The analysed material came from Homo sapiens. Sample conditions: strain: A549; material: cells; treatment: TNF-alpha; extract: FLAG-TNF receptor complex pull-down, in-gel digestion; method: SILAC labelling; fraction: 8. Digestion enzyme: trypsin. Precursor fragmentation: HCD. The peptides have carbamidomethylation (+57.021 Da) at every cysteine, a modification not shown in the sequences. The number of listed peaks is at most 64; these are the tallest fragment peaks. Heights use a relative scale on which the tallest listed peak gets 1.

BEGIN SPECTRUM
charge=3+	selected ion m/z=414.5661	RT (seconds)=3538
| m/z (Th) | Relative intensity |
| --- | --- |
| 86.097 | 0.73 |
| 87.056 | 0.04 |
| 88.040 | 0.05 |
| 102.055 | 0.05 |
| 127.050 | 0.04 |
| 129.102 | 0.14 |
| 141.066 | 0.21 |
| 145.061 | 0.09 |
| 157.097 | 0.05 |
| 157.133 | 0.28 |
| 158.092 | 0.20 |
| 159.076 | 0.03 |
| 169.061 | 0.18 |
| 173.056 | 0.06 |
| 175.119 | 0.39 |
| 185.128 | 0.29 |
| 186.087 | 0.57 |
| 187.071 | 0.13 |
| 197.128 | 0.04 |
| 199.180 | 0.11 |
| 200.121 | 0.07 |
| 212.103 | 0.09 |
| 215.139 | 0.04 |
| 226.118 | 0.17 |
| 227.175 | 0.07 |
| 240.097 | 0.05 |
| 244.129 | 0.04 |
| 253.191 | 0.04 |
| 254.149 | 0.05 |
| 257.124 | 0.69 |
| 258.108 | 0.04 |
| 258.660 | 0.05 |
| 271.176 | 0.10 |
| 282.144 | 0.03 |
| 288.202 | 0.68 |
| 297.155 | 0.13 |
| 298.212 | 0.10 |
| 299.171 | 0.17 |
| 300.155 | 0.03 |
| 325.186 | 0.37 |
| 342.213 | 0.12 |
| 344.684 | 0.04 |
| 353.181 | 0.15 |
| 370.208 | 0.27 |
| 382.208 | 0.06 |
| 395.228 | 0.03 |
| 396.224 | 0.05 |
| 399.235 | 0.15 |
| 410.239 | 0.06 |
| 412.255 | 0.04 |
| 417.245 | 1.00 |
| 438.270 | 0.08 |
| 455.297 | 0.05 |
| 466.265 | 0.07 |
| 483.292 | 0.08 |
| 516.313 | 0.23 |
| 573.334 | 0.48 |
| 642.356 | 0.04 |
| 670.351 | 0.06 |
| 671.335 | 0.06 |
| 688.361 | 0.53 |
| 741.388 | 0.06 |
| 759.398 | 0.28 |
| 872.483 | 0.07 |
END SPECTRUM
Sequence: ANALLAN[Deamidated]GVELR (confidence 0.99)
Mods: deamidation on N7; Error: -0.9 ppm; Share of listed intensity explained: 85%; Backbone bonds with an ion: 10 of 11; Protein: Tumor necrosis factor (TNF, P01375); Organism: Homo sapiens; Neutral mass: 1240.676 Da
Peak labels:
y1: 175.119
y2: 288.202
y3: 417.245
y4: 516.313
y4^2+: 258.660
y5: 573.334
y6: 688.361
y6^2+: 344.684
y7: 759.398
y8: 872.483
b2: 186.087
b3: 257.124
b4: 370.208
b5: 483.292
y2-17: 271.176
y3-18: 399.235
y3-18^2+: 200.121
y6-18: 670.351
y6-17: 671.335
y7-18: 741.388
b2-17: 169.061
b3-17: 240.097
b4-17: 353.181
b5-17: 466.265
a2: 158.092
a4: 342.213
a5: 455.297
int GV-28: 129.102
int N[Deamidated]G-28: 145.061
int GV: 157.097
int AL-28: 157.133
int AN[Deamidated]-28: 159.076
int N[Deamidated]G: 173.056
int AL: 185.128
int AN[Deamidated]: 187.071
int LL-28: 199.180
int LL: 227.175
int ALL: 298.212
int NAL: 299.171
int LAN[Deamidated]: 300.155
int NALL: 412.255
imm(L/I): 86.097
imm(N): 87.056
imm(E): 102.055